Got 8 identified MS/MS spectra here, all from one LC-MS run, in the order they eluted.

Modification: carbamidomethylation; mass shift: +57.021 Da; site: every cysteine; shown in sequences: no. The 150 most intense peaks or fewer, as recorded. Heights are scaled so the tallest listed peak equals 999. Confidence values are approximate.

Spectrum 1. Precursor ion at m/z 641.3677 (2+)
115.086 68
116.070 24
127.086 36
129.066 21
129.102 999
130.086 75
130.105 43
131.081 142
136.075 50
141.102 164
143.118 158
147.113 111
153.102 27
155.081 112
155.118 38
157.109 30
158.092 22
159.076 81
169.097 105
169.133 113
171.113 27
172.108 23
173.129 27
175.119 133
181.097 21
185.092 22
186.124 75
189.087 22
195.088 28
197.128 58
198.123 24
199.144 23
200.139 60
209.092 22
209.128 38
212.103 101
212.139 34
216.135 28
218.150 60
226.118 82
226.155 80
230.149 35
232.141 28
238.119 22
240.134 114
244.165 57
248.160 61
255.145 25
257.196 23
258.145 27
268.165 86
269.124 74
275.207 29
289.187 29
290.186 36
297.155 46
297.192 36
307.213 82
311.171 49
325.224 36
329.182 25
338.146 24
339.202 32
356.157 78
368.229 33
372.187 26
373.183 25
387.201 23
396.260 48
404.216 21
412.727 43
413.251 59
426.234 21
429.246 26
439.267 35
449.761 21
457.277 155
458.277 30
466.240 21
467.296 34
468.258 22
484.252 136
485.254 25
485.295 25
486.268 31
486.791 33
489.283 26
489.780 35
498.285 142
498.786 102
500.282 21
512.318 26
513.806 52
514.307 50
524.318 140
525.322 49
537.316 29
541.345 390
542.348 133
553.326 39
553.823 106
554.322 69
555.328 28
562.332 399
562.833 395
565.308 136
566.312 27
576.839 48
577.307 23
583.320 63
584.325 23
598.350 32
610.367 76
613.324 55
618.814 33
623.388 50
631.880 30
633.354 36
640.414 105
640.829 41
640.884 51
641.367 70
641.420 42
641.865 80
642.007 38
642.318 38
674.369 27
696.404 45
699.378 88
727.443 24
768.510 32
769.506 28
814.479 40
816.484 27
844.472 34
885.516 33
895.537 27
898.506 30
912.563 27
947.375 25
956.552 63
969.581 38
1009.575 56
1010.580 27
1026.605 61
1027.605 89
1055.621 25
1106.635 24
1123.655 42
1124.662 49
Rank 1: KAEHVTDVVKR (prob. 0.90)
Precursor error: +0.6 ppm
Explained intensity: 7%
Bond coverage: 5 of 10
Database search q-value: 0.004
Fragment assignments:
- 565.308: b5
- 175.119: y1
- 641.865: precursor^2 M+1
- 641.367: precursor^2
- 200.139: b2
- 311.171: b3-H2O
- 157.109: y1-H2O
- 537.316: a5
- 566.312: b5 M+1
- 816.484: y7
- 329.182: b3
- 158.092: y1-NH3
- 466.240: b4

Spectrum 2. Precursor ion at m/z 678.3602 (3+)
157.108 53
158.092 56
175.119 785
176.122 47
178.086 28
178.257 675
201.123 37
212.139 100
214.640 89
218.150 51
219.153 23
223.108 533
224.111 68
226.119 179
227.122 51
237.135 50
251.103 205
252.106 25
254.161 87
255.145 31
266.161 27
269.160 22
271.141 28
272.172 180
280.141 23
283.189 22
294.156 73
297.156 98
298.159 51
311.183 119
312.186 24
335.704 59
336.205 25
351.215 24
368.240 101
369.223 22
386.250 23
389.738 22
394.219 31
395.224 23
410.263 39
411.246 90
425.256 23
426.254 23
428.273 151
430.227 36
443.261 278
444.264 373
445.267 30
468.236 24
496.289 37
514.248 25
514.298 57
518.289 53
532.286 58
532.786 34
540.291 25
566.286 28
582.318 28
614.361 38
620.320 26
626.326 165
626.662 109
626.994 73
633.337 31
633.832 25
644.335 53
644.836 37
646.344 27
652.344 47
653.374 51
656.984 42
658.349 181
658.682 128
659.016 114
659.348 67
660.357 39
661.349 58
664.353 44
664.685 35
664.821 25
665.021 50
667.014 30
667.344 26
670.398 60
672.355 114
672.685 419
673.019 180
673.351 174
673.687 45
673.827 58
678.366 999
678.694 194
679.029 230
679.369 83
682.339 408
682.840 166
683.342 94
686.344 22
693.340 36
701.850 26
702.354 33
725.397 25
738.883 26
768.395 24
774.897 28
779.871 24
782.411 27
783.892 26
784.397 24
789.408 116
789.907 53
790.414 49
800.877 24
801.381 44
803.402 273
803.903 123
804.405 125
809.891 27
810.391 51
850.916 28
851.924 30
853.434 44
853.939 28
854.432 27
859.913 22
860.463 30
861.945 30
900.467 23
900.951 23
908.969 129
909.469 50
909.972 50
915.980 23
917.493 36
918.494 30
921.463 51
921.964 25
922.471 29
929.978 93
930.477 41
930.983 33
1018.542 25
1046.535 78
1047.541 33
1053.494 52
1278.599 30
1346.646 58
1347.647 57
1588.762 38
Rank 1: GPRPIREAGEQGDIEPRR (prob. 0.90)
Precursor error: +1.2 ppm
Explained intensity: 39%
Bond coverage: 8 of 17
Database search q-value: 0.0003
Fragment assignments:
- 175.119: y1
- 672.685: precursor-NH3^3
- 682.339: b13^2
- 803.402: b15^2
- 673.019: precursor-NH3^3 M+1
- 673.351: precursor-NH3^3 M+2
- 682.840: b13^2 M+1
- 428.273: y3
- 804.405: b15^2 M+2
- 803.903: b15^2 M+1
- 311.183: b3
- 672.355: precursor-H2O^3
- 683.342: b13^2 M+2
- 929.978: b17^2
- 411.246: y3-NH3
- 214.640: y3^2
- 1046.535: b10-NH3
- 294.156: b3-NH3
- 659.348: y17^3
- 670.398: y5
- 335.704: y5^2
- 673.827: b13-NH3^2
- 1346.646: b13-NH3
- 532.286: b10^2
- 1347.647: b13-NH3 M+1
- 158.092: y1-NH3
- 157.108: y1-H2O
- 921.463: b17-NH3^2
- 653.374: y5-NH3
- 176.122: y1 M+1
- 673.687: precursor-NH3^3 M+3
- 853.434: y15-NH3^2
- 930.477: b17^2 M+1
- 410.263: y3-H2O
- 1588.762: b15-NH3
- 496.289: internal PIRE
- 917.493: b9-NH3
- 532.786: b10^2 M+1
- 930.983: b17^2 M+2
- 1047.541: b10-NH3 M+1
- 851.924: b16^2
- 918.494: b9-NH3 M+1
- 861.945: y15^2
- 922.471: b17-NH3^2 M+2
- 853.939: y15-NH3^2 M+1
- 738.883: b14^2
- 336.205: y5^2 M+1
- 540.291: y4-NH3
- 921.964: b17-NH3^2 M+1
- 351.215: internal PRP
- 768.395: y6-NH3
- 312.186: b3 M+1
- 283.189: a3

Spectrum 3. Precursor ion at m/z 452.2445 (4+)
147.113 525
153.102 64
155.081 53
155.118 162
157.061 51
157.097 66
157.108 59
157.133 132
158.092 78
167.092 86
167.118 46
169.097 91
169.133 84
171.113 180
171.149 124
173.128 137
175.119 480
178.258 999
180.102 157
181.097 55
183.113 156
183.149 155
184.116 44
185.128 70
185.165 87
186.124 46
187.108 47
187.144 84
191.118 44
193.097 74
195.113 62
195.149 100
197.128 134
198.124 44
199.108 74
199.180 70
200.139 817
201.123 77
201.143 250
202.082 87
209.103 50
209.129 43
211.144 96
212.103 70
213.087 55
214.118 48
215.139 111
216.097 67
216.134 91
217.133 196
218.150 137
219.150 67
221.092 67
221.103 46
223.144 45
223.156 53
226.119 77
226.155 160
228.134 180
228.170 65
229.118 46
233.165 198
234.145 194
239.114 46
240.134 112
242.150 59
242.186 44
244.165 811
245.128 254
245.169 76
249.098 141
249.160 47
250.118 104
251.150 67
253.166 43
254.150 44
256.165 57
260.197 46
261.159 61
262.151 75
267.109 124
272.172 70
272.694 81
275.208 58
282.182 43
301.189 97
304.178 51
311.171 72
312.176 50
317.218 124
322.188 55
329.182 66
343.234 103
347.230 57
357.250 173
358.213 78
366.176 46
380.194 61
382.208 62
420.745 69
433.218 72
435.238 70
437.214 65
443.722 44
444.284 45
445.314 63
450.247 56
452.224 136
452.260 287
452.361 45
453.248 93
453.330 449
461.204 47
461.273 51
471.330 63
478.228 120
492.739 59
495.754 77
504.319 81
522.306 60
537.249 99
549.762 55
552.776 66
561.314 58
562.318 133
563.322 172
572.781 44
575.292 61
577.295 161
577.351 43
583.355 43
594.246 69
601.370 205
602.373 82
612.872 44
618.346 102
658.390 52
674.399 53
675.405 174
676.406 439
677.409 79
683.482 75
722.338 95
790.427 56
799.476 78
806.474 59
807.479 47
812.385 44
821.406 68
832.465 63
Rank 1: FREKIDNSNTPFLPK (prob. 0.99)
Precursor error: +0.9 ppm
Explained intensity: 16%
Bond coverage: 11 of 14
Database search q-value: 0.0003
Fragment assignments:
- 244.165: y2
- 147.113: y1
- 601.370: y5
- 357.250: y3
- 226.155: y2-H2O
- 301.189: y5^2
- 602.373: y5 M+1
- 504.319: y4
- 495.754: b8^2
- 245.169: y2 M+1
- 433.218: b3
- 552.776: b9^2
- 561.314: b4
- 674.399: b5
- 304.178: b2
- 443.722: b7-NH3^2
Apparently also in the isolation window: NIITNLSK (2+), giving b2 228.134, y2 234.145, y3 347.230, y4 461.273, y5 562.318, y6 675.405

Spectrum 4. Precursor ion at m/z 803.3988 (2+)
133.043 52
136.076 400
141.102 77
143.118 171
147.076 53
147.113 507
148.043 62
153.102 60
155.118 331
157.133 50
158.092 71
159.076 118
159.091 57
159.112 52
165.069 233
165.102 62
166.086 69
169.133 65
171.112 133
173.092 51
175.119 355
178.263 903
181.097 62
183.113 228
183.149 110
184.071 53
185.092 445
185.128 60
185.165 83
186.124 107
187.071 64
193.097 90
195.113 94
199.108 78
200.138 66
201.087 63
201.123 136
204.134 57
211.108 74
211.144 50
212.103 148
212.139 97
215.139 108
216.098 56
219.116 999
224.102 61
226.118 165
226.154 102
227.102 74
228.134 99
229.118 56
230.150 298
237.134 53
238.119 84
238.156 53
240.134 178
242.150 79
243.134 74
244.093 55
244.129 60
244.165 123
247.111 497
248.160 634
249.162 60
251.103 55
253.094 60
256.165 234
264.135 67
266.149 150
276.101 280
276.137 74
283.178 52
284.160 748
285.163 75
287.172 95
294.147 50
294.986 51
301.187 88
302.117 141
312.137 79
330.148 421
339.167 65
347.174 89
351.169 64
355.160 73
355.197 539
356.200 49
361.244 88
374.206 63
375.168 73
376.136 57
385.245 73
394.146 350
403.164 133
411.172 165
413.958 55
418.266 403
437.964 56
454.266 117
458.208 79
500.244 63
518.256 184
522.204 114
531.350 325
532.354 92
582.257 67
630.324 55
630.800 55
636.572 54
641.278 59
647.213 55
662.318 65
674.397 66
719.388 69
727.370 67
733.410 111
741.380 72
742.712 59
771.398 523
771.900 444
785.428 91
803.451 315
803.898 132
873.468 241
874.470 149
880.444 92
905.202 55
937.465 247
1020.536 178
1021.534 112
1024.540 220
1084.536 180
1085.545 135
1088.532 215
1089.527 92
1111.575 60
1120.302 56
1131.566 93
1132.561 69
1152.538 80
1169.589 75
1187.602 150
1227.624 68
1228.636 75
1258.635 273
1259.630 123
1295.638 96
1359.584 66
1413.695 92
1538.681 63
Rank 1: (ac)-AAVAVAVREDSGSGM(ox)K (prob. 0.90)
Precursor error: +0.1 ppm
Explained intensity: 27%
Bond coverage: 9 of 15
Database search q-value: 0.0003
Fragment assignments:
- 284.160: b3
- 355.197: b4
- 771.398: precursor-CH4SO^2
- 147.113: y1
- 185.092: b2
- 771.900: precursor-CH4SO^2 M+1
- 230.150: y2-CH4SO
- 1258.635: y13-CH4SO
- 256.165: a3
- 1024.540: b10
- 1088.532: y11-CH4SO
- 518.256: y6-CH4SO
- 266.149: b3-H2O
- 1187.602: y12-CH4SO
- 1259.630: y13-CH4SO M+1
- 454.266: b5
- 287.172: y3-CH4SO
- 1089.527: y11-CH4SO M+1
- 1152.538: y11
- 285.163: b3 M+1
- 276.137: y2-H2O
- 582.257: y6
- 351.169: y3
- 374.206: y4-CH4SO
- 1111.575: b11
- 294.147: y2
- 356.200: b4 M+1

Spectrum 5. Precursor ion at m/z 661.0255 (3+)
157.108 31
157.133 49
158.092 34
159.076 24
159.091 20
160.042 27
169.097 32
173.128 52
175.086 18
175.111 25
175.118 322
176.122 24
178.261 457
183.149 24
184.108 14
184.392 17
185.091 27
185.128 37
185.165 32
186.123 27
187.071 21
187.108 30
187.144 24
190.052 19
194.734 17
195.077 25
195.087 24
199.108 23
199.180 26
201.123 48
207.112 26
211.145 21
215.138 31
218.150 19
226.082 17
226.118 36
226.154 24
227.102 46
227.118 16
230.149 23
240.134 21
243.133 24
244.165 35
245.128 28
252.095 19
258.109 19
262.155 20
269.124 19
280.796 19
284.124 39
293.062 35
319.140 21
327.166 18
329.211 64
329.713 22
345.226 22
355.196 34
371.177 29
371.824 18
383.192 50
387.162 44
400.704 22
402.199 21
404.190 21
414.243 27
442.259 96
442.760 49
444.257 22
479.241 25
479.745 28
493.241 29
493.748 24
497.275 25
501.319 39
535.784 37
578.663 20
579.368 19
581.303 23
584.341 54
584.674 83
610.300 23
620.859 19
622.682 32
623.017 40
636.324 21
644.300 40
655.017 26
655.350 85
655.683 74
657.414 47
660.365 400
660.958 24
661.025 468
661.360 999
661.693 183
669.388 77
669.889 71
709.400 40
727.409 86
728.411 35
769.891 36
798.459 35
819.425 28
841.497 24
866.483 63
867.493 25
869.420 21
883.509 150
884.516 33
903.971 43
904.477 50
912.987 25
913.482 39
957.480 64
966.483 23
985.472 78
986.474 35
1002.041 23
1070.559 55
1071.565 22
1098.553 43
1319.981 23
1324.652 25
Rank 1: DDKERPPFIPEGVVARR (prob. 0.90)
Precursor error: +0.3 ppm
Explained intensity: 56%
Bond coverage: 8 of 16
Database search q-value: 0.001
Fragment assignments:
- 661.360: precursor^3 M+1
- 661.025: precursor^3
- 175.118: y1
- 661.693: precursor^3 M+2
- 883.509: y8
- 442.259: y8^2
- 655.350: precursor-NH3^3
- 584.674: y15^3 M+1
- 985.472: b8
- 669.388: y12^2
- 655.683: precursor-NH3^3 M+1
- 669.889: y12^2 M+1
- 957.480: a8
- 329.211: y6^2
- 866.483: y8-NH3
- 1070.559: a9
- 584.341: y15^3
- 383.192: internal PEGV
- 904.477: b16^2 M+1
- 442.760: y8^2 M+1
- 657.414: y6
- 1098.553: b9
- 903.971: b16^2
- 623.017: y16^3 M+1
- 644.300: b5
- 284.124: internal PEG
- 986.474: b8 M+1
- 158.092: y1-NH3
- 884.516: y8 M+1
- 622.682: y16^3
- 157.108: y1-H2O
- 493.241: b8^2
- 371.177: b6^2
- 414.243: internal KER
- 655.017: precursor-H2O^3
- 1324.652: b11
- 867.493: y8-NH3 M+1
- 176.122: y1 M+1
- 1071.565: a9 M+1
- 329.713: y6^2 M+1
- 620.859: y11^2

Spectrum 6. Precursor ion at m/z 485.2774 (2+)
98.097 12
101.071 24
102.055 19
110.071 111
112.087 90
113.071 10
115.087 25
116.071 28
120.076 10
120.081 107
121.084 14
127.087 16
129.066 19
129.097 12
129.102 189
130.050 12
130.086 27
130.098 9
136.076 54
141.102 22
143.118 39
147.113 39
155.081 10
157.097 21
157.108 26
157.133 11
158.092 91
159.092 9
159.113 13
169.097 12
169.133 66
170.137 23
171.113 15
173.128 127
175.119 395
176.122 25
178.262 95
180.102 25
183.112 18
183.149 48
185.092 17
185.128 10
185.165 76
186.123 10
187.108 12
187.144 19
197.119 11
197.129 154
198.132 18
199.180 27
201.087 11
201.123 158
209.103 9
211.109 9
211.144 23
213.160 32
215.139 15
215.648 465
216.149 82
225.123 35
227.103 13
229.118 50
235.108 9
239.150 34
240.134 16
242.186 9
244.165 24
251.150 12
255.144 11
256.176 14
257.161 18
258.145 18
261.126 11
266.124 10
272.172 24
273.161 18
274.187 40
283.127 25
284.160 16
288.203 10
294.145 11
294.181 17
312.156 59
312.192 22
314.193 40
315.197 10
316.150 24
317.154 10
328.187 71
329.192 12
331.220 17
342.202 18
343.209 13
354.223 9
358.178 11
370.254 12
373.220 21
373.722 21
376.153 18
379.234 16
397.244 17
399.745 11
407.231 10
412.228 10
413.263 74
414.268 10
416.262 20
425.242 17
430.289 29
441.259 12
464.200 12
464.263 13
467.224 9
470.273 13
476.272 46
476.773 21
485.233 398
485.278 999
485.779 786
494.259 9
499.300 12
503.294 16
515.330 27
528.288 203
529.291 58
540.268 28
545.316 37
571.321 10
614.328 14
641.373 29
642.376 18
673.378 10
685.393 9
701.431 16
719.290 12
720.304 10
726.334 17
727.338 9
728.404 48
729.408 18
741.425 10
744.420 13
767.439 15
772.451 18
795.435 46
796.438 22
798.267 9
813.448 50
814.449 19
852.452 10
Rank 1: (pyro)-QLSLDVRR (prob. 0.99)
Precursor error: -0.1 ppm
Explained intensity: 51%
Bond coverage: 6 of 7
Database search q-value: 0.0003
Fragment assignments:
- 485.278: precursor^2
- 485.779: precursor^2 M+1
- 175.119: y1
- 528.288: y4-NH3
- 197.129: a2
- 158.092: y1-NH3
- 112.087: R-NH3 immonium
- 413.263: y3-NH3
- 328.187: internal LDV
- 312.156: b3
- 529.291: y4-NH3 M+1
- 728.404: y6-NH3
- 795.435: b7
- 476.272: precursor-H2O^2
- 314.193: y2-NH3
- 545.316: y4
- 225.123: b2
- 641.373: y5-NH3
- 430.289: y3
- 540.268: b5
- 157.108: y1-H2O
- 176.122: y1 M+1
- 316.150: internal SLD
- 101.071: Q immonium
- 796.438: b7 M+1
- 476.773: precursor-H2O^2 M+1
- 373.220: y6^2
- 198.132: a2 M+1
- 273.161: y4^2
- 642.376: y5-NH3 M+1
- 729.408: y6-NH3 M+1
- 331.220: y2
- 397.244: a4
- 425.242: b4
- 284.160: a3
- 767.439: a7
- 329.192: internal LDV M+1
- 294.145: b3-H2O
- 414.268: y3-NH3 M+1
- 407.231: b4-H2O
- 317.154: internal SLD M+1
- 315.197: y2-NH3 M+1

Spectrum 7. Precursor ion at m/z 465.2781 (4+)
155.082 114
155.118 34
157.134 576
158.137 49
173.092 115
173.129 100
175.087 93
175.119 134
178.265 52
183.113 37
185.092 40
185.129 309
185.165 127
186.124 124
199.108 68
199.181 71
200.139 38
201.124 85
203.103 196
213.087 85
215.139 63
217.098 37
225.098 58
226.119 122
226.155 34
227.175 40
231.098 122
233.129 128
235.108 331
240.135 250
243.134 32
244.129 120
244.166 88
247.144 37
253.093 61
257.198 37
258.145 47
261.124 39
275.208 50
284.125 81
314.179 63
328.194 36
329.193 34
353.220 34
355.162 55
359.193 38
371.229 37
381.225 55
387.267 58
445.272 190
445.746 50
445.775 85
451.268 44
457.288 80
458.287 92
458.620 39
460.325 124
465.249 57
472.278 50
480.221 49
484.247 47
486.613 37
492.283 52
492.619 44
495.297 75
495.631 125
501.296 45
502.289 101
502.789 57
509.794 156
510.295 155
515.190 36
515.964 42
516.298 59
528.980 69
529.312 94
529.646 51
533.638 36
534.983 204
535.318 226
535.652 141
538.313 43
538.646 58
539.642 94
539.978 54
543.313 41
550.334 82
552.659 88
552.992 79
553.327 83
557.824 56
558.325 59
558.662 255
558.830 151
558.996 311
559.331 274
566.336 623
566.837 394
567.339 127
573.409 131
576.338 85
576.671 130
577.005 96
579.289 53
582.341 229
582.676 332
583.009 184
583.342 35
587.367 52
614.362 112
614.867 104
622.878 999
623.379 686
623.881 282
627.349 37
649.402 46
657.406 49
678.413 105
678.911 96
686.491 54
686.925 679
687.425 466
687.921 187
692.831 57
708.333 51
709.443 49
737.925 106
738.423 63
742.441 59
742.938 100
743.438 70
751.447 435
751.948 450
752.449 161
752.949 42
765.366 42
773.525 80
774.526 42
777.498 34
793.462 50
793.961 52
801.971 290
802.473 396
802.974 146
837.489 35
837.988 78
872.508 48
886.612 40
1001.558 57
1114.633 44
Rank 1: LAATEKLLEYLRGRPK (prob. 0.99)
Precursor error: -0.2 ppm
Explained intensity: 69%
Bond coverage: 11 of 15
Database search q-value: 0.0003
Fragment assignments:
- 622.878: y10^2
- 623.379: y10^2 M+1
- 686.925: y11^2
- 566.336: y9^2
- 157.134: a2
- 687.425: y11^2 M+1
- 751.948: y12^2 M+1
- 751.447: y12^2
- 802.473: y13^2 M+1
- 566.837: y9^2 M+1
- 582.676: y15^3 M+1
- 558.996: y14^3 M+1
- 185.129: b2
- 801.971: y13^2
- 623.881: y10^2 M+2
- 559.331: y14^3 M+2
- 558.662: y14^3
- 240.135: internal EK-H2O
- 582.341: y15^3
- 535.318: y13^3 M+1
- 534.983: y13^3
- 203.103: internal TE-CO
- 445.272: y7^2
- 687.921: y11^2 M+2
- 583.009: y15^3 M+2
- 752.449: y12^2 M+2
- 509.794: y8^2
- 510.295: y8^2 M+1
- 802.974: y13^2 M+2
- 535.652: y13^3 M+2
- 567.339: y9^2 M+2
- 226.119: internal AAT-H2O
- 231.098: internal TE
- 244.129: internal AAT
- 173.092: internal AT
- 155.082: internal AT-H2O
- 678.413: y11-NH3^2
- 742.938: y12-NH3^2
- 678.911: y11-NH3^2 M+1
- 458.287: y11^3
- 244.166: y2
- 445.775: y7^2 M+1
- 213.087: internal TE-H2O
- 457.288: y4
- 199.181: internal LL-CO
- 743.438: y12-NH3^2 M+1
- 215.139: internal LE-CO
- 742.441: y12-H2O^2
- 558.325: y9-NH3^2 M+1
- 1001.558: y8-NH3
- 557.824: y9-NH3^2
- 793.961: y13-NH3^2 M+1
- 472.278: internal TEKL
- 793.462: y13-NH3^2
- 709.443: y6-NH3
- 158.137: a2 M+1
- 872.508: y7-NH3
- 258.145: internal EK
- 501.296: y12^3
- 752.949: y12^2 M+3
- 227.175: internal LL
- 458.620: y11^3 M+1
- 359.193: internal TEK
- 371.229: internal EKL
- 583.342: y15^3 M+3
- 837.489: y14^2
- 226.155: y2-H2O
- 353.220: internal EKL-H2O
- 243.134: internal LE

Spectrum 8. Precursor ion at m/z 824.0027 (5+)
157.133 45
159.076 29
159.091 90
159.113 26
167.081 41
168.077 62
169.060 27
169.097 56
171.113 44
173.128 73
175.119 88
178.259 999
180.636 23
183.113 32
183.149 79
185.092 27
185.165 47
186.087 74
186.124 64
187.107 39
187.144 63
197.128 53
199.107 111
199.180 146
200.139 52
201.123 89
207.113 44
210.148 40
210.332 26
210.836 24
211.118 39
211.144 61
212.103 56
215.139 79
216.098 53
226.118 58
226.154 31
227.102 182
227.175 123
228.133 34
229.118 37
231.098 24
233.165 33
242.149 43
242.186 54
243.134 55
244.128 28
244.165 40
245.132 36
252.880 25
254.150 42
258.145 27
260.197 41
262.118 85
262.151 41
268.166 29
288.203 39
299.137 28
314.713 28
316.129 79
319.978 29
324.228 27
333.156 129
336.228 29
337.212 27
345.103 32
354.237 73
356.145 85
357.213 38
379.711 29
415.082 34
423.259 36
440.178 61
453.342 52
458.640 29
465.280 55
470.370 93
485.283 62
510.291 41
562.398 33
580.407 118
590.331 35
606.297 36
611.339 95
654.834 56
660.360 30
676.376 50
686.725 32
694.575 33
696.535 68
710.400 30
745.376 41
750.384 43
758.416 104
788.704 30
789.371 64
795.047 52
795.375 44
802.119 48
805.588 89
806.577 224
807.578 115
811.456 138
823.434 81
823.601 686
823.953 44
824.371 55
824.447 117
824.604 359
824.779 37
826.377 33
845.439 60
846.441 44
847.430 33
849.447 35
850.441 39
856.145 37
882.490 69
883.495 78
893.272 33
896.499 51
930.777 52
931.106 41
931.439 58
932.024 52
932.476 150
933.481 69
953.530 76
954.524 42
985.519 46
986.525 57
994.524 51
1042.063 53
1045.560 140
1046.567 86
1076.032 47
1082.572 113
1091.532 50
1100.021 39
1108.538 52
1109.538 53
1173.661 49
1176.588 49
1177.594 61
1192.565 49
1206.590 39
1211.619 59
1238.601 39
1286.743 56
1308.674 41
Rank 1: QGFPIIFHGVM(ox)GKDEREGNSPSFFNPEEAATVTSYLK (prob. 0.90)
Precursor error: +0.9 ppm
Explained intensity: 13%
Bond coverage: 14 of 36
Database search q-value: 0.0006
Fragment assignments:
- 811.456: y7
- 333.156: b3
- 1082.572: y10
- 611.339: y5
- 316.129: b3-NH3
- 883.495: y8 M+1
- 953.530: y9
- 186.087: b2
- 882.490: y8
- 168.077: b2-H2O
- 1211.619: y11
- 654.834: y12^2
- 242.186: y2-H2O
- 1108.538: b20^2
- 1308.674: y12
- 260.197: y2
- 510.291: y4
- 1100.021: b20-NH3^2
- 423.259: y3
- 710.400: y6
- 169.060: b2-NH3

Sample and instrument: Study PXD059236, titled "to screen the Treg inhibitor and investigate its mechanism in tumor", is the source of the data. Sample from Homo sapiens. The study repurposes the cardiac glycoside Lanatoside C (Lac) as an inhibitor of the FOXP3/RUNX1 complex in regulatory T cells. Lac causes proteasomal degradation of RUNX1. To find the E3 ligase responsible, HEK293T cells expressing tagged RUNX1 were treated with MG132 and Lac, and RUNX1 immunoprecipitates (with IgG control) were analysed by IP-MS in three biological replicates. Experimental condition: strain: HEK293T expressing RUNX1-Clu-Myc; genotype: overexpression of RUNX1-Clu-Myc; treatment: MG132 then Lanatoside C; dose: MG132 5 µM; time: MG132 1 h, then Lanatoside C 6 h. Cleaved with trypsin. Mass spectrometer Orbitrap Fusion Lumos, fragmentation HCD.